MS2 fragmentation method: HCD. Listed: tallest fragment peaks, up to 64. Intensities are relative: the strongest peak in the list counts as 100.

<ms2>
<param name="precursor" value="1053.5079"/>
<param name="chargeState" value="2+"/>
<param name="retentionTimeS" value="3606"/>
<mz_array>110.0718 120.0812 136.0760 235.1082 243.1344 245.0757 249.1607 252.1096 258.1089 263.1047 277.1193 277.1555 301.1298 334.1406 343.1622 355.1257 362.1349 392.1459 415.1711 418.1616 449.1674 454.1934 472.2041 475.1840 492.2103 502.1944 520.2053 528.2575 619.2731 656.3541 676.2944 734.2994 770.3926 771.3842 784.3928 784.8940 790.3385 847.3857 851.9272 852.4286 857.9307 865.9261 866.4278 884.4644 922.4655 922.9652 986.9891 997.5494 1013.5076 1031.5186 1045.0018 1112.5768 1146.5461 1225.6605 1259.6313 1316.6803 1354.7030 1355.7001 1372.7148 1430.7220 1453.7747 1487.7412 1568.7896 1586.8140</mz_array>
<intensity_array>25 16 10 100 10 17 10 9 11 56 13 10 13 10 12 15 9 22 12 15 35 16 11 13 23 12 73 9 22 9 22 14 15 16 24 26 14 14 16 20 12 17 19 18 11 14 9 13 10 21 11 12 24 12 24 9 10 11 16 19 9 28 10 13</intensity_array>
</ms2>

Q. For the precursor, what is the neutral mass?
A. Neutral mass = 2 × (m/z − 1.00728) = 2105.001 Da.

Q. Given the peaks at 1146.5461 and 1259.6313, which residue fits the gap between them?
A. The residue mass of leucine or isoleucine (L/I) is 113.0841, which matches the gap of 113.0852.

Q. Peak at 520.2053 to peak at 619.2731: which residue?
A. The separation is 99.0678, consistent with valine (V) at residue mass 99.0684.

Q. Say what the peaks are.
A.
676.2944: y5
790.3385: y6
1031.5186: y8
1146.5461: y9
1259.6313: y10
1372.7148: y11
1487.7412: y12
1586.8140: y13
857.9307: y15++
263.1047: b2
392.1459: b3
449.1674: b4
520.2053: b5
619.2731: b6
734.2994: b7
847.3857: b8
1316.6803: b12
1430.7220: b13
784.3928: b14++
865.9261: b15++
922.4655: b16++
986.9891: b17++
245.0757: y2-H2O
1013.5076: y8-H2O
1354.7030: y11-H2O
1355.7001: y11-NH3
1568.7896: y13-H2O
502.1944: b5-H2O
235.1082: a2
492.2103: a5
1045.0018: precursor-NH3++
243.1344: int LE
249.1607: int YL-CO
252.1096: int NH
258.1089: int EGA
277.1193: int FE
277.1555: int YL
301.1298: int HY
334.1406: int FEG
343.1622: int GAVD
415.1711: int NHY
528.2575: int LNHY
110.0718: immonium H
120.0812: immonium F
136.0760: immonium Y
784.8940: b14++ 13C
866.4278: b15++ 13C
922.9652: b16++ 13C

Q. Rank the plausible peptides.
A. DFEGAVDLLDKLNHYLED (confident)

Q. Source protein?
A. Exocyst complex component 8 (EXOC8, Q8IYI6), residues 352 to 369.

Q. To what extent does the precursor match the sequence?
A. The calculated m/z comes out at 1053.5049, for an error of +2.8 ppm.